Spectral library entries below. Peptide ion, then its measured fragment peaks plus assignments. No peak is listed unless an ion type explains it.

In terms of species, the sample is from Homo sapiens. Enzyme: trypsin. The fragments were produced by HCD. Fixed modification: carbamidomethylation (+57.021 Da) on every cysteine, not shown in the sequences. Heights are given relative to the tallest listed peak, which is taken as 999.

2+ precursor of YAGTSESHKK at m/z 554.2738
944.479:222(y9) 873.442:584(y8) 855.424:66(y8-H2O) 816.413:79(y7) 715.375:208(y6) 628.338:36(y5)
545.276:110(precursor-H2O(2+)) 499.298:84(y4) 472.744:215(y9(2+)) 464.237:72(y9-H2O(2+) iso1) 463.734:62(y9-H2O(2+)) 437.224:232(y8(2+))
428.218:89(y8-H2O(2+)) 412.267:66(y3) 408.712:25(y7(2+)) 292.130:38(b3) 275.208:74(y2) 266.162:76(internal-HK)
235.107:367(b2) 225.099:140(internal-SH) 207.113:754(a2) 197.103:67(internal-SH-CO) 147.113:169(y1) 136.076:999(imm Y)
130.086:103(y1-NH3) 129.102:349(y1-H2O) 110.072:198(imm H) 102.056:23(imm E)
Chance of being right: 0.99

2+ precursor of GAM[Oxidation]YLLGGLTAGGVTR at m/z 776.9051
1277.730:95(y13) 1114.661:150(y12) 1001.574:592(y11) 888.489:999(y10) 870.477:29(y10-H2O) 831.465:209(y9)
774.442:42(y8) 665.334:29(b6) 661.361:192(y7) 637.335:103(a6) 601.335:39(b6-CH4SO) 560.310:97(y6)
552.251:171(b5) 524.255:140(a5) 489.276:105(y5) 488.248:116(b5-CH4SO) 439.164:139(b4) 424.189:47(internal-M[Oxidation]YL)
411.167:49(a4) 311.108:24(internal-M[Oxidation]Y) 276.165:29(y2) 276.101:229(b3) 175.119:49(y1) 136.076:24(imm Y)
Chance of being right: 0.90